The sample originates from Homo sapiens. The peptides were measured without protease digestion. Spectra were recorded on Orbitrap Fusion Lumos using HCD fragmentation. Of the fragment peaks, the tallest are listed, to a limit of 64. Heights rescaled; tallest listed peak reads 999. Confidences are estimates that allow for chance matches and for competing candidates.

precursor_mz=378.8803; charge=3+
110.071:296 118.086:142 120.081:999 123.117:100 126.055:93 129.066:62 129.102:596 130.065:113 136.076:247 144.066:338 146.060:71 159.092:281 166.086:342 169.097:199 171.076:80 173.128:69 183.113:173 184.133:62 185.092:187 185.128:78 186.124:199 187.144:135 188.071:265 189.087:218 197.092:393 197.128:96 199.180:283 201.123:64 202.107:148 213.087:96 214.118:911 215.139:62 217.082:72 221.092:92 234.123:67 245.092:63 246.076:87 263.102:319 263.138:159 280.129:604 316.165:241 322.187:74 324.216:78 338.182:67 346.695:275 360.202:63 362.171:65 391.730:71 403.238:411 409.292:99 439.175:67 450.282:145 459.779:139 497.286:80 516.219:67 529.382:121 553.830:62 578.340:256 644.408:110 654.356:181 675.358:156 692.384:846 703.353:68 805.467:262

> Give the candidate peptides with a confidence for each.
{"DTIINQKRF": 0.99}

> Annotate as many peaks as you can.
m/z 120.081: imm. F
m/z 166.086: y1
m/z 189.087: a2
m/z 217.082: b2
m/z 322.187: y2
m/z 338.182: y5-NH3^2+
m/z 346.695: y5^2+
m/z 403.238: y6^2+
m/z 450.282: y3
m/z 459.779: y7^2+
m/z 578.340: y4
m/z 675.358: y5-NH3
m/z 692.384: y5
m/z 805.467: y6

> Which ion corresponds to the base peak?
The ion imm. F gives the peak at m/z 120.081; it corresponds to the immonium ion of phenylalanine.

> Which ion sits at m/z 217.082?
The annotation at m/z 217.082 is b2, which stands for the first 2 residues (DT), charge 1+.